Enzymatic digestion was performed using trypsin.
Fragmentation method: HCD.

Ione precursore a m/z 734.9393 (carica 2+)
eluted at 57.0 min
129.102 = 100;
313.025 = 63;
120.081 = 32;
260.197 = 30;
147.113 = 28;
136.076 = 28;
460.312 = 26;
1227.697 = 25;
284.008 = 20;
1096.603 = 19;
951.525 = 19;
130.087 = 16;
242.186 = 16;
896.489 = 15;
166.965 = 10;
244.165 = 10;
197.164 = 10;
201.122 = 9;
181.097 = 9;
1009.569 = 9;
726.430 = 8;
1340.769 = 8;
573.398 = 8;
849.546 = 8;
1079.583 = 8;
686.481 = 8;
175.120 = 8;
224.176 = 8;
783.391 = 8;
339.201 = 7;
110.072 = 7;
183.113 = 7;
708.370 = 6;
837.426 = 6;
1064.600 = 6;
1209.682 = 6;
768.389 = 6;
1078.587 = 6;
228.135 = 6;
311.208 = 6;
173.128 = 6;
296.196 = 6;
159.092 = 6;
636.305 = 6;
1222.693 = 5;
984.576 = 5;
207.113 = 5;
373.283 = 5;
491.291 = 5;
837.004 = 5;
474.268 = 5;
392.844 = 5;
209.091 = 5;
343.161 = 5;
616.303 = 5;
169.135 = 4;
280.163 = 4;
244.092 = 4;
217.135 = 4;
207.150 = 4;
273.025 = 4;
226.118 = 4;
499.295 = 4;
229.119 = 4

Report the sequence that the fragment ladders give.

The precursor appears at m/z 734.9393 with charge 2+; its neutral mass is 1467.864 Da.

y ladder, read from the C-terminal end, beginning with water plus a proton (19.018):
y1 147.113: +128.095 = K
y2 260.197: +113.084 = L/I
y3 373.283: +113.086 = L/I
y4 460.312: +87.029 = S
y5 573.398: +113.086 = L/I
y6 686.481: +113.083 = L/I
y7 849.546: +163.065 = Y
y? 1227.697: +378.151 = a stretch that the mass alone does not identify
y? 1340.769: +113.072 = L/I
The whole peptide (MH+) lies 128.10 above the last y ion, matching K

Here is the b series, read from the N-terminus and starting from a proton (1.007):
b2 242.186: +241.179 = a mass that would fit K + L/I
b? 896.489: +654.303 = a stretch that the mass alone does not identify
b? 1009.569: +113.080 = L/I
b? 1096.603: +87.034 = S
b? 1209.682: +113.079 = L/I
Remaining mass between the last b ion and MH+ - H2O: 241.18 = a mass that would fit K + L/I

These steps get as far as KL{378.151}YLLSLLK, leaving the gaps open. L stands for leucine or isoleucine, which have the same mass.

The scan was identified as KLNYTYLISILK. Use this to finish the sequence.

NYT weighs 378.154, for the gap of 378.151.
The peptide's calculated mass is 1467.870 Da.

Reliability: 99%
Explained peaks:
- y1-18, 129.102
- y1-17, 130.087
- imm. Y, 136.076
- y1, 147.113
- b2-18, 224.176
- b2, 242.186
- y2, 260.197
- b3-17, 339.201
- y3, 373.283
- y4, 460.312
- y5, 573.398
- y6, 686.481
- parent-17^2, 726.430
- y7, 849.546
- b7, 896.489
- b8, 1009.569
- b9-18, 1078.587
- b9-17, 1079.583
- b9, 1096.603
- b10, 1209.682
- y10, 1227.697
- y11, 1340.769